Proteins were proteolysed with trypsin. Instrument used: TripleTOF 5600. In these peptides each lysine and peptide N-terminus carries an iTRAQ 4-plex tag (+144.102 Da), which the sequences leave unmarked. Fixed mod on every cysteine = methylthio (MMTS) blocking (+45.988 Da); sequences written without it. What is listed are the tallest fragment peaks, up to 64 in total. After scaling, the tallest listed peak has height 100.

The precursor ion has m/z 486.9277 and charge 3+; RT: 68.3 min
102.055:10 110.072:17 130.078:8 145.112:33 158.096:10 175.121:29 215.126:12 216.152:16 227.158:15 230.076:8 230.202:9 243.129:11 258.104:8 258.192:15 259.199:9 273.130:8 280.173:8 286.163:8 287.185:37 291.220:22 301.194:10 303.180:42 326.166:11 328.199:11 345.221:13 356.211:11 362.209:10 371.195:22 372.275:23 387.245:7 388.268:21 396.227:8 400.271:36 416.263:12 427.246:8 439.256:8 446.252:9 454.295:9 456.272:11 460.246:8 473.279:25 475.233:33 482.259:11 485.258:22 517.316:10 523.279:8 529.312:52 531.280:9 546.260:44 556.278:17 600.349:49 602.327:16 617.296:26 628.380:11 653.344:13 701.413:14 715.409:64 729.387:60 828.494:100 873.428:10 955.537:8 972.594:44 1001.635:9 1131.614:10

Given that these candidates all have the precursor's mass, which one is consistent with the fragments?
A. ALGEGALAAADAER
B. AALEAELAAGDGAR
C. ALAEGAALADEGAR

Select B (AALEAELAAGDGAR). b and y ion matches: 1 for A, 10 for B and 5 for C.

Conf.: 99%
Identified fragments:
| m/z | ion |
|---|---|
| 175.121 | y1 |
| 303.180 | y3 |
| 475.233 | y5 |
| 546.260 | y6 |
| 617.296 | y7 |
| 287.185 | b2 |
| 400.271 | b3 |
| 529.312 | b4 |
| 600.349 | b5 |
| 729.387 | b6 |
| 372.275 | a3 |
| 102.055 | imm E |
| 145.112 | intact tag |